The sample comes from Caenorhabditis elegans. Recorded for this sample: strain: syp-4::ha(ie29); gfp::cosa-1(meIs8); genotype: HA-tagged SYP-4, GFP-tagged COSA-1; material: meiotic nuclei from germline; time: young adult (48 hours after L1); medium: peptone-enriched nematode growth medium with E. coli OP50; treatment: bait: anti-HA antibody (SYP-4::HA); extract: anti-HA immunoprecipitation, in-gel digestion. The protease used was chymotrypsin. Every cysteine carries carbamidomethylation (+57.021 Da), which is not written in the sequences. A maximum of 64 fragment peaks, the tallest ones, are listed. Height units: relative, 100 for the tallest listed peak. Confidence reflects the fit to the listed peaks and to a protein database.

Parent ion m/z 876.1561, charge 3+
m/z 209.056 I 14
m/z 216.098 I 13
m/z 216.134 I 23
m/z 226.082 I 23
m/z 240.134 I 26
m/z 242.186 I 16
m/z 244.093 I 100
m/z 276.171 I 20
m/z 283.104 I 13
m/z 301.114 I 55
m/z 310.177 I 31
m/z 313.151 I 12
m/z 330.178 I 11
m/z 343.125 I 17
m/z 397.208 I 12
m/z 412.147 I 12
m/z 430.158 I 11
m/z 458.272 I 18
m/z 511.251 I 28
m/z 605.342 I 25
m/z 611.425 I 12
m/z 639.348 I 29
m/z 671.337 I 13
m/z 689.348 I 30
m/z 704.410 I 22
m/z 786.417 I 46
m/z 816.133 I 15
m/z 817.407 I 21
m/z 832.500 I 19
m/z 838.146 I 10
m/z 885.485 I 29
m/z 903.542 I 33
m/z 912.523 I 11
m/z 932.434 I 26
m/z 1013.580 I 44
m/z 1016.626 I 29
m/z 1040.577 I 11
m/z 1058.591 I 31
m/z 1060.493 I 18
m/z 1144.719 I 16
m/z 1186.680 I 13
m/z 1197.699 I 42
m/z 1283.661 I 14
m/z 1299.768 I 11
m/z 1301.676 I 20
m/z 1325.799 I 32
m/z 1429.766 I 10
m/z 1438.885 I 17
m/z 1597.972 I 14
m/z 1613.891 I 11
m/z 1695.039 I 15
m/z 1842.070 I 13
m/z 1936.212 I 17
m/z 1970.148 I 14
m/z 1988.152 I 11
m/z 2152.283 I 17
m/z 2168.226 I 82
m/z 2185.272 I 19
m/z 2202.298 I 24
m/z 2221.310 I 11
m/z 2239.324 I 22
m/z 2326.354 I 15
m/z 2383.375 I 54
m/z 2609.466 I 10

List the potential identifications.
DQGSSSEKIQKLKIAKVFKNSKY - 99%

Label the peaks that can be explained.
310.18: y(2), 397.21: y(3), 511.25: y(4), 639.35: y(5), 786.42: y(6), 885.49: y(7), 1013.58: y(8), 1197.70: y(10), 1325.80: y(11), 1438.89: y(12), 1695.04: y(14), 1936.21: y(16), 2152.28: y(18), 2239.32: y(19), 2326.35: y(20), 2383.38: y(21), 244.09: b(2), 301.11: b(3), 932.43: b(9), 1060.49: b(10), 1301.68: b(12), 1429.77: b(13), 1613.89: b(15), 2221.31: y(19)-H2O, 226.08: b(2)-H2O, 283.10: b(3)-H2O, 1283.66: b(12)-H2O, 912.52: b(17)-NH3^2+, 216.10: a(2), 216.13: SK internal, 242.19: KI internal, 276.17: FK internal, 330.18: KNS internal, 458.27: KNSK internal

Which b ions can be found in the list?
b2, b3, b9, b10, b12, b13 and b15.

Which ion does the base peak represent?
m/z 244.093 is due to b(2), that is, the first 2 residues (DQ), charge 1+.

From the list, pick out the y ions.
y2, y3, y4, y5, y6, y7, y8, y10, y11, y12, y14, y16, y18, y19, y20 and y21.